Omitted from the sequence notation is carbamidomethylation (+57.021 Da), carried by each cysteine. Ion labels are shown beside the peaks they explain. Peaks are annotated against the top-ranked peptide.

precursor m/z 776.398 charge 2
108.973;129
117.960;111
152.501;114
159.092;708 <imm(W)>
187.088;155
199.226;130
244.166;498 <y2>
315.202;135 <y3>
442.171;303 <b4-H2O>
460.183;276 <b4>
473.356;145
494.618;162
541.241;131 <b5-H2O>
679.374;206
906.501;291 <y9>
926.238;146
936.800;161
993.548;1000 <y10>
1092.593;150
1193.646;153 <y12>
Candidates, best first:
  GDWTVSAGVHQVAPK	0.90
Elemental formula: C69H106N20O21
Precursor neutral mass: 1550.781 Da
Residues whose order the peaks leave open: G1-W3, A7-V12, P14-K15

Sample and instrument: The sample was digested using trypsin. Instrument and fragmentation method: Q Exactive, HCD.